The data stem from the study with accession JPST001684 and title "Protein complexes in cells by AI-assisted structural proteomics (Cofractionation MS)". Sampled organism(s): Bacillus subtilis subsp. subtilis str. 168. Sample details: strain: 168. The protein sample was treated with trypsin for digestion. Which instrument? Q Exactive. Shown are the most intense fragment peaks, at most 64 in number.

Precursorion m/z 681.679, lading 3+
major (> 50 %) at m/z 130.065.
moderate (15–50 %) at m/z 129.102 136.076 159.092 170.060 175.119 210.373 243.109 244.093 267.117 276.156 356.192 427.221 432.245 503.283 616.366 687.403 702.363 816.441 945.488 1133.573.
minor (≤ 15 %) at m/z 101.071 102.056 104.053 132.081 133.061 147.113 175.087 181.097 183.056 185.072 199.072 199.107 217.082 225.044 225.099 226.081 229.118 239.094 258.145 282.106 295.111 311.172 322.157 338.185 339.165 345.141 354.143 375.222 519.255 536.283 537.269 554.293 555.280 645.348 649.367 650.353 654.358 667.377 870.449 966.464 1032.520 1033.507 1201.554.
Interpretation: QNLPTIDQTSEEALAGVEK
Confidence in the match: almost certain
Formula: C86H143N23O34; Theoretical neutral mass: 2042.0168 Da; Intensity explained: 53%; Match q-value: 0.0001; Source protein: Transketolase (tkt, P45694); Residues: 521-539; Species: Bacillus subtilis
Fragment ions:
| m/z | ion |
|---|---|
| 101.071 | a1 |
| 102.056 | imm E |
| 129.102 | y1-H2O |
| 147.113 | y1 |
| 181.097 | internal PT-H2O |
| 199.072 | internal SE-H2O |
| 199.107 | internal PT |
| 217.082 | internal SE |
| 225.099 | b2-H2O |
| 226.081 | b2-NH3 |
| 229.118 | internal ID |
| 243.109 | b2 |
| 244.093 | internal DQ |
| 258.145 | y2-H2O |
| 276.156 | y2 |
| 338.185 | b3-H2O |
| 339.165 | b3-NH3 |
| 345.141 | internal DQT |
| 356.192 | b3 |
| 375.222 | y3 |
| 427.221 | internal PTID |
| 432.245 | y4 |
| 503.283 | y5 |
| 536.283 | b5-H2O |
| 537.269 | b5-NH3 |
| 554.293 | b5 |
| 555.280 | internal PTIDQ |
| 616.366 | y6 |
| 649.367 | b6-H2O |
| 650.353 | b6-NH3 |
| 667.377 | b6 |
| 687.403 | y7 |
| 816.441 | y8 |
| 945.488 | y9 |
| 1032.520 | y10 |
| 1133.573 | y11 |